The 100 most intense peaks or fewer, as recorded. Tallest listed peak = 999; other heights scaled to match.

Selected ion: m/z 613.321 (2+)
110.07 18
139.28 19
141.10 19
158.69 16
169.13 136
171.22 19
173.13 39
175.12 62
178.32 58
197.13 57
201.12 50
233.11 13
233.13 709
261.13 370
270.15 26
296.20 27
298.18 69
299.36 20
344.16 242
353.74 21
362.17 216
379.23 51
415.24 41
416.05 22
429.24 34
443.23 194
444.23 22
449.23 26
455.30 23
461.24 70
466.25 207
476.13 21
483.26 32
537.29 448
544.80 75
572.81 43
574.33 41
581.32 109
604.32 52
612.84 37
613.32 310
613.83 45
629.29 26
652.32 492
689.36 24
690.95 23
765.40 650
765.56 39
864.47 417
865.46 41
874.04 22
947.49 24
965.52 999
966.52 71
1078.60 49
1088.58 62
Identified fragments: 175.12: y_1; 466.25: y_4; 537.29: y_5; 652.32: y_6; 765.40: y_7; 864.47: y_8; 965.52: y_9; 483.26: y_9²⁺; 1078.60: y_10; 261.13: b_2; 362.17: b_3; 461.24: b_4; 574.33: b_5; 689.36: b_6; 449.23: y_4-NH3; 197.13: b_2-CH4SO; 298.18: b_3-CH4SO; 344.16: b_3-H2O; 443.23: b_4-H2O; 233.13: a_2; 581.32: parent-CH4SO²⁺; 604.32: parent-H2O²⁺; 613.32: parent²⁺; 173.13: int TV-CO; 201.12: int TV; 110.07: imm. H; 613.83: parent²⁺ iso1; 865.46: y_8 iso1; 966.52: y_9 iso1
Putative peptide: M[+15.9949]ITVIDAPGHR (very strong, 99%)
Formula: C52H88N16O16S; Monoisotopic mass: 1224.6285 Da; Matched intensity: 87%; Bond coverage: 8 of 10; Measured neutral mass: 1224.627 Da; Termini: one end was not made by the enzyme

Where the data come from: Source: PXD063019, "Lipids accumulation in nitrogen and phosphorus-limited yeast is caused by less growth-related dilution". Species listed for the study: Yarrowia lipolytica and Rhodotorula toruloides. The study tests whether lipid accumulation in nitrogen- or phosphorus-limited oleaginous yeasts comes from higher lipid biosynthetic flux or from less dilution by growth, using 13C-glucose tracing and quantitative proteomics in Rhodotorula toruloides and Yarrowia lipolytica. These runs are label-free, absolute-quantification proteomics of R. toruloides lysate spiked with the UPS2 standard and fractionated by reverse-phase HPLC. Sample conditions: strain: IFO0880; material: cells; method: label-free data-dependent acquisition, Orbitrap Fusion Lumos. The peptides result from digestion with trypsin. The fragments were produced by HCD.